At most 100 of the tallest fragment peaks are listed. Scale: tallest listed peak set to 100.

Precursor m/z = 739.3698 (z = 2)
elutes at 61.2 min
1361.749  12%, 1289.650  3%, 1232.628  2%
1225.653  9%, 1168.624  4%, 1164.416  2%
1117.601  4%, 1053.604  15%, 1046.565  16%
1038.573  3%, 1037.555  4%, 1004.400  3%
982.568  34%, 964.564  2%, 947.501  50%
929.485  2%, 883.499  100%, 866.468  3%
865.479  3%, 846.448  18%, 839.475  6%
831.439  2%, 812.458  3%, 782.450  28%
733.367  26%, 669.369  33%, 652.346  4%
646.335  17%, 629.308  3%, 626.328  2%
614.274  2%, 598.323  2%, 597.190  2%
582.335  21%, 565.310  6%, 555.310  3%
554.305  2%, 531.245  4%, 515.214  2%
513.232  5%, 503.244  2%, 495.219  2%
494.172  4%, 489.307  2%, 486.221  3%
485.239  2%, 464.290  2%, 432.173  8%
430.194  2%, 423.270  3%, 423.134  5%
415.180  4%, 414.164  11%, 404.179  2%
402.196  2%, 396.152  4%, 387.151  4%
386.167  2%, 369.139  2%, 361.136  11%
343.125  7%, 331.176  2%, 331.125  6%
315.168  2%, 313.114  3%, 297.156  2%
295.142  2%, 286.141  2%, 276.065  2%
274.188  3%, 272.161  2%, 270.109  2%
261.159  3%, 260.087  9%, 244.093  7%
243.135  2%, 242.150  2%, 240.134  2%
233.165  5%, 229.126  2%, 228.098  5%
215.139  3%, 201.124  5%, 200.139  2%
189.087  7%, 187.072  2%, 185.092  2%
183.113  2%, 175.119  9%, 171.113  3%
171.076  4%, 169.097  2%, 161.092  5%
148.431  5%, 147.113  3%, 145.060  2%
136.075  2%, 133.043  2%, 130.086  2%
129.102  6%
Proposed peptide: TSGDAVTLSPM[+15.9949]NLR (confidence 0.99)
Calculated mass: 1476.7242 Da
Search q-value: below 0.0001
From protein: Cilia- and flagella-associated protein 52 (g.14670, A0A1B6GZ07)
Position in protein: 154-167
Observed mass: 1476.725 Da
Order taken from the database: T1-S2, P10-L13
Fragment matches:
- a2, 161.09
- b2-H2O, 171.08
- y1, 175.12
- b2, 189.09
- b3-H2O, 228.10
- int GDA, 244.09
- int SGD, 260.09
- int AVT, 272.16
- int DAV, 286.14
- int SGDA, 331.13
- b4-H2O, 343.13
- b4, 361.14
- a5, 404.18
- b5-H2O, 414.16
- b5, 432.17
- a6, 503.24
- b6-H2O, 513.23
- b6, 531.25
- y5-CH4SO, 582.34
- b7-H2O, 614.27
- y5-NH3, 629.31
- y5, 646.34
- y6-CH4SO, 669.37
- y6, 733.37
- y7-CH4SO, 782.45
- y7, 846.45
- y8-CH4SO, 883.50
- y8-H2O, 929.49
- y8, 947.50
- y9-CH4SO, 982.57
- y9, 1046.57
- y10-CH4SO, 1053.60
- y10, 1117.60
- y11-CH4SO, 1168.62
- y12-CH4SO, 1225.65
- y11, 1232.63
- y12, 1289.65

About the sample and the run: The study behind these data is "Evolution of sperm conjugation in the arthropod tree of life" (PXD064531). For digestion, trypsin was used. Instrument = Orbitrap Fusion Lumos.